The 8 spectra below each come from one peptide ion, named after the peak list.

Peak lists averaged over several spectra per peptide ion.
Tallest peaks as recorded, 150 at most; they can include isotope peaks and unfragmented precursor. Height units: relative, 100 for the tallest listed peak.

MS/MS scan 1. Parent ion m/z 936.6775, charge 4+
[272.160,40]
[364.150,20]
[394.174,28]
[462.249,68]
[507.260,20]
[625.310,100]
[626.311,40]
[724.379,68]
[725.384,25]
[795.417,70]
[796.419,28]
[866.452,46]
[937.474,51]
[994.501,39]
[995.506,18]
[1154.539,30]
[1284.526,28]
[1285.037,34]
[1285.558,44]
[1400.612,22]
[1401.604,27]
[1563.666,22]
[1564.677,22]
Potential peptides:
1. GLTFDSGGISIKPSEGMDEMKYDMC(+57.02)GAAAVYGVMR (90%)
Molecular formula: C159H251N41O53S5
Stretches of unproven order: G1-T3, F4-K12, P13-K21, D23-M24, G26-A27, G32-R35
Explained peaks:
272.160: b3
364.150: int(TFD)
462.249: y4
625.310: y5
626.311: y5 iso1
724.379: y6
725.384: y6 iso1
795.417: y7
796.419: y7 iso1
866.452: y8
994.501: y10
995.506: y10 iso1
1154.539: y11
1284.526: y23^2
1285.037: y23^2 iso1
1285.558: y23^2 iso2
1400.612: y13
1401.604: y13 iso1
1563.666: y14
1564.677: y14 iso1

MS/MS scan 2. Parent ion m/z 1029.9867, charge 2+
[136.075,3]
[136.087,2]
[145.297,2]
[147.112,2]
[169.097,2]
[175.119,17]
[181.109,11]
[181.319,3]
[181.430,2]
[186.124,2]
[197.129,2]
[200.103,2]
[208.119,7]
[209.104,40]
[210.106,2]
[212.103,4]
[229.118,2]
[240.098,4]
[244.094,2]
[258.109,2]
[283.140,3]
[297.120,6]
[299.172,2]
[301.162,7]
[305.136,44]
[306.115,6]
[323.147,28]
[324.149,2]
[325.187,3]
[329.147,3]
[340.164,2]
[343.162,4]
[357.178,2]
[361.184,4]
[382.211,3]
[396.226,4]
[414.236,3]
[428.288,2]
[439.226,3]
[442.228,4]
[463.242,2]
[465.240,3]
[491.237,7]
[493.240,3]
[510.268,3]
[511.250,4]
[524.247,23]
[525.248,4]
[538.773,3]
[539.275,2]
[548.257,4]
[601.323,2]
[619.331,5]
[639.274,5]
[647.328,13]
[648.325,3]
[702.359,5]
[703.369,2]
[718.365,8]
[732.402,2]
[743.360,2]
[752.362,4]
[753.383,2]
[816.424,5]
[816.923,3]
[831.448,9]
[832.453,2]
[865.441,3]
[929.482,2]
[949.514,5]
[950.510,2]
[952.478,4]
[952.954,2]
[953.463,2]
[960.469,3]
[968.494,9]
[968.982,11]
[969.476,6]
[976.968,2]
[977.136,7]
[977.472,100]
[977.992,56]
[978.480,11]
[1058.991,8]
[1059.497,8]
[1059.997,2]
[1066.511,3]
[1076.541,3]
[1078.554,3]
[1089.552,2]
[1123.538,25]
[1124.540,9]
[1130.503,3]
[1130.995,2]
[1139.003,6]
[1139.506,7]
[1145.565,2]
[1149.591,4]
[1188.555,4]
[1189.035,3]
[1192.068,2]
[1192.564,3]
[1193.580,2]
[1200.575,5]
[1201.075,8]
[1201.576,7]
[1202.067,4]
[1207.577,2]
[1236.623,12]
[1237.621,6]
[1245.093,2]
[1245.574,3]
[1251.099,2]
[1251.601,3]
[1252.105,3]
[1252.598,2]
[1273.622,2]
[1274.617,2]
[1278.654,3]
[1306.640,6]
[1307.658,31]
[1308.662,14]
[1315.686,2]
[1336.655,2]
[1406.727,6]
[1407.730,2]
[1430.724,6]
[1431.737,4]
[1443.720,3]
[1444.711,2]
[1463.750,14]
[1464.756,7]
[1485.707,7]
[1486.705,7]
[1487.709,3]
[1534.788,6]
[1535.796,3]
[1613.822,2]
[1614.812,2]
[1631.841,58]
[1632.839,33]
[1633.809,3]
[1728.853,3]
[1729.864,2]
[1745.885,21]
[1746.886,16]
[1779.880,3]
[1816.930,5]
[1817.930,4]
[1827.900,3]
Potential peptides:
1. HANPC(+57.02)GVAVSNSILDAYDR (99%)
Molecular formula: C86H135N27O30S
Stretches of unproven order: H1-A2, P4-S10, A16-D18
Explained peaks:
136.075: imm. Y
175.119: y1
181.109: a2
209.104: b2
210.106: b2 iso1
283.140: int(ANP)
305.136: b3-H2O
323.147: b3
324.149: b3 iso1
524.247: y4
525.248: y4 iso1
639.274: y5
752.362: y6
865.441: y7
952.478: y8
952.954: y18-NH3^2
953.463: y18-NH3^2 iso1
1066.511: y9
1306.640: y12-NH3

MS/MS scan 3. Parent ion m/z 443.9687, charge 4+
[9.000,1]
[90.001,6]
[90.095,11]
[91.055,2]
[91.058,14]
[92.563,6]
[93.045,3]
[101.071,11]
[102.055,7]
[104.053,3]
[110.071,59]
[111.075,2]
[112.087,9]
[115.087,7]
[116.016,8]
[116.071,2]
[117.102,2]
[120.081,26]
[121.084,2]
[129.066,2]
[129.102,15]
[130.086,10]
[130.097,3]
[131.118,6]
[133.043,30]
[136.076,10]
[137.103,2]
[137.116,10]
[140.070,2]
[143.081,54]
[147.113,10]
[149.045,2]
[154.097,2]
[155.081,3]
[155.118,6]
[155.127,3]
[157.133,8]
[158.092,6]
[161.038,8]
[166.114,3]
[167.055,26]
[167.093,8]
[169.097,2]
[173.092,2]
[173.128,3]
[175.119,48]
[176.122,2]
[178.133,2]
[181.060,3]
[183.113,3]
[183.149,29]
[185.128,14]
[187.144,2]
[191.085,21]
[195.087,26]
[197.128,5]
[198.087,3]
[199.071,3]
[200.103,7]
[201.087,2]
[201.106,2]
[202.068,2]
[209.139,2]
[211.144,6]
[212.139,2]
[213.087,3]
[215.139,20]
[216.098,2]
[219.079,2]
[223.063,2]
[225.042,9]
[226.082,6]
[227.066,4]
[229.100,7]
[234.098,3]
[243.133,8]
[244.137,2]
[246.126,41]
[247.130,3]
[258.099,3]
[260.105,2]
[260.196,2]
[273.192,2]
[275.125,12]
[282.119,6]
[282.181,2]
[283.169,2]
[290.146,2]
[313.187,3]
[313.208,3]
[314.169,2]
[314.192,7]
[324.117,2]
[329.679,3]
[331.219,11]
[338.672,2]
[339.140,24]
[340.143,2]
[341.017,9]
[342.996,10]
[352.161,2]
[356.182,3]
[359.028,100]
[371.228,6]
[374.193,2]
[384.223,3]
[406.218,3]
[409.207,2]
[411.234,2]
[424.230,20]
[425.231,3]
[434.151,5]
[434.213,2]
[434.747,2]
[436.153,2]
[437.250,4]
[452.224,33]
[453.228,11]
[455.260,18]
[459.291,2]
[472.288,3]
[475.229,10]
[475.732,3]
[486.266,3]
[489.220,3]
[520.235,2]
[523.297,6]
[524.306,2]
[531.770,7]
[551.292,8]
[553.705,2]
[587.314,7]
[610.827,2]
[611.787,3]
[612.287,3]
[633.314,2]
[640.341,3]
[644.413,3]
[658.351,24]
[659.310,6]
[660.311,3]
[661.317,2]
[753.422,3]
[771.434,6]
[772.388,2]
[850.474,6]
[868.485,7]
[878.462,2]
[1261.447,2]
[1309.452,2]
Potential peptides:
1. HGSGIVC(+57.02)LC(+57.02)ITEDRR (99%)
Molecular formula: C71H121N25O24S2
Stretches of unproven order: H1-G2, C9-I10, T11-D13
Explained peaks:
102.055: imm. E
110.071: imm. H
111.075: imm. H iso1
112.087: imm. R-NH3
133.043: imm. C(cam)
158.092: y1-NH3
166.114: y2^2
167.093: a2
175.119: y1
176.122: y1 iso1
195.087: b2
282.119: b3
313.208: y2-H2O
314.192: y2-NH3
331.219: y2
338.672: y5^2
339.140: b4
340.143: b4 iso1
424.230: a5
425.231: a5 iso1
434.151: int(C(+57.02)LC(+57.02))
434.213: b5-H2O
452.224: b5
453.228: b5 iso1
475.229: y7^2
475.732: y7^2 iso1
486.266: int(IVC(+57.02)L)
523.297: a6
524.306: a6 iso1
531.770: y8^2
551.292: b6
611.787: y9^2
612.287: y9^2 iso1
659.310: y5-NH3
660.311: y5-NH3 iso1
661.317: y5-NH3 iso2
772.388: y6-NH3

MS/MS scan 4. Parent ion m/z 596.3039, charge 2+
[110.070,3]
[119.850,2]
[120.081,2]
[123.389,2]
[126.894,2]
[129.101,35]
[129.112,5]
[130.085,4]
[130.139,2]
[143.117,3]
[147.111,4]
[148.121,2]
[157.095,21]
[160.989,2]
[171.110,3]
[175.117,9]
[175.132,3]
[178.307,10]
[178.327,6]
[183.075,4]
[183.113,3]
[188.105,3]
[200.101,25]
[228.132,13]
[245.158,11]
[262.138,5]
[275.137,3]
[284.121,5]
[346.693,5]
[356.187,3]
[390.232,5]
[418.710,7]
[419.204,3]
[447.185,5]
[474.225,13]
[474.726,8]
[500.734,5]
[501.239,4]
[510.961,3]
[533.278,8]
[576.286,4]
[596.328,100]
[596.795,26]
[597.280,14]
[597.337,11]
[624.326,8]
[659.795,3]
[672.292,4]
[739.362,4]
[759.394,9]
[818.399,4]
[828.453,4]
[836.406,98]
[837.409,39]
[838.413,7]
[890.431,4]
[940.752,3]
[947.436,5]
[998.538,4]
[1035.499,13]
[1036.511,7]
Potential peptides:
1. GVAQPDAYKDK (99%)
Molecular formula: C52H82N14O18
Stretches of unproven order: G1-V2, A7-Y8
Explained peaks:
129.101: a2
130.085: y1-NH3
143.117: int(VA-CO)
147.111: y1
157.095: b2
171.110: int(VA)
200.101: int(AQ)
228.132: b3
262.138: y2
284.121: int(PDA)
356.187: b4
390.232: y3
418.710: y7^2
447.185: int(PDAY)
474.225: y8-NH3^2
474.726: y8-NH3^2 iso1
624.326: y5
739.362: y6
818.399: y7-H2O
836.406: y7
837.409: y7 iso1
838.413: y7 iso2
947.436: y8-NH3
1035.499: y9
1036.511: y9 iso1

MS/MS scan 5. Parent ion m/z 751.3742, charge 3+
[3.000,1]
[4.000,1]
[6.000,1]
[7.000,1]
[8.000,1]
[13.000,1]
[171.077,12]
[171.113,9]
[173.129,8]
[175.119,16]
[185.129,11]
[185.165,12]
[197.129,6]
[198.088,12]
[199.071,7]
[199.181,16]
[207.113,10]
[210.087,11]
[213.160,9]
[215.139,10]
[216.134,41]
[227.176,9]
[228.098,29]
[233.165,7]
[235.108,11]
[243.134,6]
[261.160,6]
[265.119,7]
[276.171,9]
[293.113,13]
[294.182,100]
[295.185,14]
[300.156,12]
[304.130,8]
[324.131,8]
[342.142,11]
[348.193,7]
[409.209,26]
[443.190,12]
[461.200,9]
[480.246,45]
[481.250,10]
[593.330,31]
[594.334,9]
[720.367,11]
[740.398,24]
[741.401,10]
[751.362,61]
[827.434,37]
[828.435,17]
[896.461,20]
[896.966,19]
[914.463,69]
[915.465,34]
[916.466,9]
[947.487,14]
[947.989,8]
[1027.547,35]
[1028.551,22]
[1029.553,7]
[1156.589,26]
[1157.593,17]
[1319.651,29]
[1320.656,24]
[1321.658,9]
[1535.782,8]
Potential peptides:
1. GSTNTSGISKYELSSFIADFK (99%)
Molecular formula: C100H154N24O35
Stretches of unproven order: G1-T5, S6-K10, F20-K21
Explained peaks:
171.113: int(GI)
185.129: int(IA)
207.113: int(SF-CO)
215.139: int(EL-CO)
216.134: int(SK)
228.098: b3-H2O
233.165: int(FI-CO)
235.108: int(SF)
243.134: int(EL)
261.160: int(FI)
265.119: int(YE-CO)
276.171: y2-H2O
293.113: int(YE)
294.182: y2
295.185: y2 iso1
300.156: int(IAD)
342.142: b4-H2O
348.193: int(SFI)
409.209: y3
443.190: b5-H2O
461.200: b5
480.246: y4
481.250: y4 iso1
593.330: y5
594.334: y5 iso1
740.398: y6
741.401: y6 iso1
827.434: y7
828.435: y7 iso1
896.461: y16^2
896.966: y16^2 iso1
914.463: y8
915.465: y8 iso1
916.466: y8 iso2
1027.547: y9
1028.551: y9 iso1
1029.553: y9 iso2
1156.589: y10
1157.593: y10 iso1
1319.651: y11
1320.656: y11 iso1
1321.658: y11 iso2

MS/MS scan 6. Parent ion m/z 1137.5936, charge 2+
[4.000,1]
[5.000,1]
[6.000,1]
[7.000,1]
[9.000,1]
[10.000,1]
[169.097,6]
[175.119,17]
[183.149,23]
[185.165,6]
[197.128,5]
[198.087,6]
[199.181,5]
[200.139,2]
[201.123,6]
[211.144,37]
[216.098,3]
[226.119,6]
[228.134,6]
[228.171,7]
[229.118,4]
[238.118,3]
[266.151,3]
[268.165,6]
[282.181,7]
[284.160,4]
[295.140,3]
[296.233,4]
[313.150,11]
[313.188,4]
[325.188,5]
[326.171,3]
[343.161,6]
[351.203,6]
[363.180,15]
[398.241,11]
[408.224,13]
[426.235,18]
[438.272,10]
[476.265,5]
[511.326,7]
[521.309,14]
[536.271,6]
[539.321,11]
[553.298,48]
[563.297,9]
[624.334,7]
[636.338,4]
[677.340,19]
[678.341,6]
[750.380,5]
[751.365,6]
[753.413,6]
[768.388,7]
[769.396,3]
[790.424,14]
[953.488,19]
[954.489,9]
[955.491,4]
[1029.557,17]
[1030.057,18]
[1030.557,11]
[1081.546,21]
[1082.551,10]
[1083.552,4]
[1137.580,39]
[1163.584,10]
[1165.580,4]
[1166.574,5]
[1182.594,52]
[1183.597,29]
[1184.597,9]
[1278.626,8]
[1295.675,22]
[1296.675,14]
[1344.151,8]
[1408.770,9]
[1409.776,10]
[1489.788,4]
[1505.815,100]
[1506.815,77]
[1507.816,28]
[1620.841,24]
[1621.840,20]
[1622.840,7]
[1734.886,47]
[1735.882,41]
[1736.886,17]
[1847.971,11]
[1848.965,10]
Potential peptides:
1. GSAPLIN(+0.98)DPLLTQYINSLGMR (99%)
Molecular formula: C100H164N26O32S
Stretches of unproven order: G1-A3, G19-M20
Explained peaks:
169.097: int(AP)
175.119: y1
183.149: int(PL-CO)
198.087: b3-H2O
200.139: int(IN-CO)
201.123: int(SL)
211.144: int(PL)
216.098: b3
228.134: int(IN)
229.118: int(IN(+0.98))
282.181: int(APL)
295.140: b4-H2O
313.150: b4
326.171: int(DPL)
363.180: y3
398.241: a5
408.224: b5-H2O
426.235: b5
476.265: y4
511.326: a6
521.309: b6-H2O
539.321: b6
563.297: y5
636.338: b7-H2O
677.340: y6
678.341: y6 iso1
751.365: b8-H2O
753.413: y13^2
790.424: y7
953.488: y8
954.489: y8 iso1
955.491: y8 iso2
1081.546: y9
1082.551: y9 iso1
1083.552: y9 iso2
1137.580: prec^2
1182.594: y10
1183.597: y10 iso1
1184.597: y10 iso2
1295.675: y11
1296.675: y11 iso1
1408.770: y12
1409.776: y12 iso1
1505.815: y13
1506.815: y13 iso1
1507.816: y13 iso2
1620.841: y14
1621.840: y14 iso1
1622.840: y14 iso2

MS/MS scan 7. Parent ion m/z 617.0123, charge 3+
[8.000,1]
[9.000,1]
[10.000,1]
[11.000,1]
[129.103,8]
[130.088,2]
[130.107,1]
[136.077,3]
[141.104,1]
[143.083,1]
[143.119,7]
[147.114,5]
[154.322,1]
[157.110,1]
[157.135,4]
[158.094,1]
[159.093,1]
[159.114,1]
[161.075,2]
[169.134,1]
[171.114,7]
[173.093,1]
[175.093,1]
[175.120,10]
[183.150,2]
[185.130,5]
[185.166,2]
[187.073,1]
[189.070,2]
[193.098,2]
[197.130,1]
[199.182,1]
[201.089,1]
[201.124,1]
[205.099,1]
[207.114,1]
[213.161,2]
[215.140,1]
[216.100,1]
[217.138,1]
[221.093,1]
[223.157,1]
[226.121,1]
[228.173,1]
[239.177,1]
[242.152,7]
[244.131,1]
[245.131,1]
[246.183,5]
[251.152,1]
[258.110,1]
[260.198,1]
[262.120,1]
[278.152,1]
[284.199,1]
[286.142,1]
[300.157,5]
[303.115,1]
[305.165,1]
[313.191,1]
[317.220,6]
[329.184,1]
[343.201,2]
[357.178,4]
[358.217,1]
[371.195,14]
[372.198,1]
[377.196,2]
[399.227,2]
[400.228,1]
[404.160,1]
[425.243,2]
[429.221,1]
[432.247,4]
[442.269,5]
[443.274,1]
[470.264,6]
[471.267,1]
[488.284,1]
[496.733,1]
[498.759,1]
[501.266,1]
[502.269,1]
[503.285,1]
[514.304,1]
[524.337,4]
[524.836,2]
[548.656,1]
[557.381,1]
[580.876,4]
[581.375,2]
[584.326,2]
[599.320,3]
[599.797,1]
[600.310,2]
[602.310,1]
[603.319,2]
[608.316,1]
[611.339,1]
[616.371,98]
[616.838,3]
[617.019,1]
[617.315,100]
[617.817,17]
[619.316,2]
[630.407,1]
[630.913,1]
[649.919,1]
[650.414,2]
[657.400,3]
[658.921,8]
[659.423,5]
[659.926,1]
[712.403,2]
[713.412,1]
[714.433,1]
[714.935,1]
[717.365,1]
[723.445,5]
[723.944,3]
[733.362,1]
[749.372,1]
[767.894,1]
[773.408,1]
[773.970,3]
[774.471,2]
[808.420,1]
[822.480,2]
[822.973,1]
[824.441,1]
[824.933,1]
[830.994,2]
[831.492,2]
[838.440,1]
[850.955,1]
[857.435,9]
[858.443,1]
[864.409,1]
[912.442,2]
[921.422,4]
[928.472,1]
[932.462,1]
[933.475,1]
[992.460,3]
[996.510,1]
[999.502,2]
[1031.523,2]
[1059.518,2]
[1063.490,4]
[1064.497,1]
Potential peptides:
1. GMNTEGVLPGPLRVPRR (99%)
Molecular formula: C79H137N27O22S
Stretches of unproven order: G1-M2, P9-R16
Explained peaks:
157.110: y1-H2O
158.094: y1-NH3
161.075: a2
175.120: y1
189.070: b2
303.115: b3
404.160: b4
524.337: y9^2
524.836: y9^2 iso1
580.876: y10^2
581.375: y10^2 iso1
611.339: prec-NH3^3
617.019: prec^3
630.407: y11^2
630.913: y11^2 iso1
650.414: y12-NH3^2
658.921: y12^2
659.423: y12^2 iso1
659.926: y12^2 iso2
714.433: y13-H2O^2
714.935: y13-H2O^2 iso1
723.445: y13^2
723.944: y13^2 iso1
773.970: y14^2
774.471: y14^2 iso1
822.480: y15-NH3^2
822.973: y15-NH3^2 iso1
830.994: y15^2
831.492: y15^2 iso1

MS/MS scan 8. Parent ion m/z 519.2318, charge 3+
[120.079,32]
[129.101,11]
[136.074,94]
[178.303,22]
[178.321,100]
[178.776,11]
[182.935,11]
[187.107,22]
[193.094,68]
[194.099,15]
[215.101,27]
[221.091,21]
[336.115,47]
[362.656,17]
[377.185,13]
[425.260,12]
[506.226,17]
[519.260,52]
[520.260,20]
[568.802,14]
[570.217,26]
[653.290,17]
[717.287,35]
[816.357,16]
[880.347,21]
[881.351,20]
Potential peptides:
1. GYDVLQYFEM(+15.99)M(+15.99)K (90%)
Molecular formula: C70H102N14O22S2
Stretches of unproven order: G1-Y2, V4-Q6, E9-K12
Explained peaks:
120.079: imm. F
129.101: y1-H2O
136.074: imm. Y
187.107: int(DV-CO)
193.094: a2
194.099: a2 iso1
215.101: int(DV)
221.091: b2
336.115: b3
377.185: y3-CH4SO
506.226: y4-CH4SO
570.217: y4
653.290: y5-CH4SO
717.287: y5
816.357: y6-CH4SO
880.347: y6
881.351: y6 iso1

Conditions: The sample under study is from Escherichia coli. Which fragmentation method? HCD.